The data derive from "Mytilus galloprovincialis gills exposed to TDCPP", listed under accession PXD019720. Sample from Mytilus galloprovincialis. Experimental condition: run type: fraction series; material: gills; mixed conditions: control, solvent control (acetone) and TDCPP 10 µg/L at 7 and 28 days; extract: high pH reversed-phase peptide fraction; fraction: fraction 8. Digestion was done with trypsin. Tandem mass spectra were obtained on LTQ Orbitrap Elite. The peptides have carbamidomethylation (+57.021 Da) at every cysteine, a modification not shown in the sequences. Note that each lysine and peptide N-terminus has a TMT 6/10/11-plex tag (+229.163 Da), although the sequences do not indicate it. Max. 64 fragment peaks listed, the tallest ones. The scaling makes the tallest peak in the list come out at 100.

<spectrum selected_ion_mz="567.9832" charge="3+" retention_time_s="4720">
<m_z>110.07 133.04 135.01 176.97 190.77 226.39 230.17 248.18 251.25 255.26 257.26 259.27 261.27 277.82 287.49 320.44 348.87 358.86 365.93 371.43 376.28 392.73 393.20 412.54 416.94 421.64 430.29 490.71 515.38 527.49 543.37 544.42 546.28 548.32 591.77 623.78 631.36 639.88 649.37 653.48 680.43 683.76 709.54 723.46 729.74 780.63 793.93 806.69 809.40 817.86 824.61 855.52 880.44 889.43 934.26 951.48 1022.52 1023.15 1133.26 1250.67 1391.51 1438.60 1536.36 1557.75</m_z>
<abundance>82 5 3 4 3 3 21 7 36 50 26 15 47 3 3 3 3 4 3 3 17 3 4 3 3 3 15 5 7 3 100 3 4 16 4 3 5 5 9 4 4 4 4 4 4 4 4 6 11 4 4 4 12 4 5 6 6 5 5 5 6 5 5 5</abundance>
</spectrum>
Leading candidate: SLLHAAACTGDK - almost certain, 99%
Modified residues: only the fixed ones; Molecular formula: C67[13C]8H126N18[15N]2O22S; Mass error: -0.4 ppm; Protein's organism: Mytilus galloprovincialis; Order taken from the database: S1-L2, G10-D11
Annotation: b3 = 543.37 | imm(H) = 110.07 | tag ion = 230.17 | y1 = 376.28 | y3 = 548.32 | b2 = 430.29 | y6 = 880.44 | y5 = 809.40 | y4 = 649.37 | a3 = 515.38 | y8 = 1022.52 | y7 = 951.48 | imm(C(cam)) = 133.04 | y4-H2O = 631.36 | b4 = 680.43